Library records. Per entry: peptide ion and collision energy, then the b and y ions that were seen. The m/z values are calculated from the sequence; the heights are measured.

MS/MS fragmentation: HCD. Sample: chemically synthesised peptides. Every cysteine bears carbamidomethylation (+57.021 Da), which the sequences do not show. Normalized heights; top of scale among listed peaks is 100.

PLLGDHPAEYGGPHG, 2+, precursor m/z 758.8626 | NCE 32
211.144 , 52 b2
213.098 , 15 y2
310.151 , 18 y3
324.228 , 11 b3
367.172 , 12 y4
381.250 , 4 b4
424.194 , 19 y5
496.277 , 25 b5
511.228 , 11 y10^2
587.257 , 20 y6
597.252 , 16 y12^2
604.291 , 6 b12^2
633.336 , 38 b6
653.794 , 47 y13^2
710.336 , 16 y14^2
716.300 , 10 y7
721.347 , 13 b14^2
787.337 , 11 y8
884.390 , 100 y9
930.468 , 8 b9
1021.449 , 26 y10
1093.531 , 4 b10
1136.476 , 7 y11
1150.553 , 4 b11
1193.497 , 23 y12
1207.574 , 24 b12
1306.581 , 11 y13

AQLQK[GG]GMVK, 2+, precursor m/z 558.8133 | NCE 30
147.113 , 22 y1
200.103 , 85 b2
246.181 , 12 y2
313.187 , 11 b3
377.222 , 3 y3
402.723 , 1 y6^2
434.243 , 26 y4
441.246 , 2 b4
459.265 , 18 y7^2
523.295 , 3 y8^2
676.381 , 33 y5
683.383 , 3 b5
804.440 , 37 y6
871.445 , 4 b7
917.524 , 100 y7
970.514 , 4 b8

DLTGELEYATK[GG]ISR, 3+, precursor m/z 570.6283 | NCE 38
175.119 , 14 y1
229.118 , 32 b2
262.151 , 26 y2
309.190 , 3 y4^2
330.166 , 7 b3
359.714 , 5 y5^2
375.235 , 33 y3
395.233 , 4 y6^2
476.764 , 4 y7^2
617.373 , 31 y4
718.421 , 66 y5
789.458 , 89 y6
952.521 , 100 y7
1081.564 , 68 y8
1194.648 , 18 y9
1323.690 , 3 y10
1380.712 , 2 y11

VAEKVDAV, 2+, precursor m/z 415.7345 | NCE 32
118.086 , 67 y1
171.113 , 71 b2
189.123 , 23 y2
300.155 , 7 b3
304.150 , 5 y3
403.219 , 7 y4
428.250 , 100 b4
527.319 , 10 b5
531.314 , 46 y5
642.346 , 42 b6
660.356 , 59 y6
713.383 , 44 b7
731.393 , 95 y7

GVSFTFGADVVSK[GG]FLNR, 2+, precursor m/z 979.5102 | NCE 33
157.097 , 8 b2
175.119 , 9 y1
244.129 , 19 b3
289.162 , 13 y2
391.198 , 2 b4
402.246 , 13 y3
492.245 , 6 b5
549.314 , 19 y4
733.891 , 3 y12^2
767.372 , 2 b8
784.415 , 6 y13^2
791.452 , 13 y5
857.949 , 2 y14^2
878.484 , 59 y6
882.399 , 3 b9
901.465 , 2 y15^2
977.553 , 50 y7
981.468 , 2 b10
1076.621 , 32 y8
1191.648 , 47 y9
1262.685 , 30 y10
1319.707 , 100 y11
1466.775 , 53 y12
1567.823 , 24 y13
1714.891 , 2 y14

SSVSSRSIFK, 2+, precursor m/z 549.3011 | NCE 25
294.181 , 50 y2
462.269 , 50 y8^2
804.421 , 100 b8
824.462 , 100 y7
951.489 , 100 b9

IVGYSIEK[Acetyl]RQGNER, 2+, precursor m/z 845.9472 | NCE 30
175.119 , 56 y1
213.160 , 26 b2
270.181 , 28 b3
304.162 , 6 y2
465.249 , 100 y7^2
475.226 , 21 y4
520.277 , 5 b5
529.771 , 5 y8^2
603.284 , 24 y5
629.829 , 15 y10^2
711.360 , 12 y11^2
739.871 , 25 y12^2
759.386 , 6 y6
789.405 , 16 y13^2
929.491 , 20 y7
1088.610 , 15 b9
1216.668 , 5 b10
1516.775 , 40 b13

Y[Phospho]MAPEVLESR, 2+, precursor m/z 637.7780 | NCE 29
175.119 , 2 y1
262.151 , 8 y2
375.077 , 45 b2
391.194 , 7 y3
415.224 , 40 y7^2
446.115 , 7 b3
450.743 , 11 y8^2
504.278 , 15 y4
603.346 , 13 y5
732.389 , 9 y6
771.278 , 2 b6
829.441 , 100 y7
900.479 , 32 y8
1031.519 , 1 y9

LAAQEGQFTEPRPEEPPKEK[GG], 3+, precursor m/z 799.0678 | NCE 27
185.128 , 40 b2
256.166 , 11 b3
261.156 , 5 y1
384.224 , 13 b4
390.198 , 5 y2
513.267 , 10 b5
570.288 , 3 b6
615.346 , 3 y4
660.849 , 55 y10^2
698.347 , 4 b7
712.399 , 23 y5
725.370 , 14 y11^2
775.894 , 33 y12^2
849.428 , 47 y13^2
913.458 , 19 y14^2
941.968 , 100 y15^2
1006.490 , 87 y16^2
1067.537 , 6 y8
1070.519 , 19 y17^2
1075.505 , 4 b10
1106.037 , 36 y18^2
1141.556 , 10 y19^2
1320.691 , 6 y10

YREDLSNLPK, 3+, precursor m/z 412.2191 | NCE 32
147.113 , 26 y1
244.166 , 82 y2
282.624 , 12 b4^2
320.172 , 7 b2
357.250 , 10 y3
382.682 , 1 b6^2
449.214 , 6 b3
471.293 , 12 y4
536.293 , 2 y9^2
544.772 , 2 b9^2
558.325 , 24 y5
564.241 , 100 b4
677.325 , 14 b5
764.357 , 3 b6
878.400 , 7 b7

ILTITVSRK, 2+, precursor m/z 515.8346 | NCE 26
147.113 , 6 y1
227.175 , 43 b2
303.214 , 2 y2
328.223 , 22 b3
352.227 , 4 y6^2
390.246 , 8 y3
402.751 , 60 y7^2
441.307 , 1 b4
459.293 , 26 y8^2
489.314 , 14 y4
590.362 , 57 y5
703.446 , 30 y6
804.494 , 100 y7
884.556 , 1 b8
917.578 , 8 y8

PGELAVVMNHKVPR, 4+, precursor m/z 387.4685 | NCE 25
155.081 , 3 b2
175.119 , 2 y1
272.172 , 10 y2
284.124 , 24 b3
318.701 , 12 y5^2
327.520 , 6 y8^3
360.543 , 3 y9^3
371.240 , 9 y3
375.722 , 15 y6^2
397.208 , 29 b4
441.242 , 54 y7^2
468.245 , 41 b5
490.777 , 100 y8^2
499.335 , 12 y4
540.311 , 25 y9^2
567.314 , 9 b6
575.829 , 2 y10^2
636.394 , 6 y5
750.437 , 5 y6
881.477 , 3 y7

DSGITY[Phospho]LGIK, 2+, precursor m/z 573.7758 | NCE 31
147.113 , 6 y1
203.066 , 8 b2
260.088 , 13 b3
260.197 , 3 y2
317.218 , 9 y3
373.172 , 3 b4
387.694 , 3 y6^2
430.302 , 9 y4
444.236 , 3 y7^2
474.219 , 2 b5
673.332 , 15 y5
774.380 , 100 y6
830.333 , 2 b7
887.464 , 9 y7
944.485 , 23 y8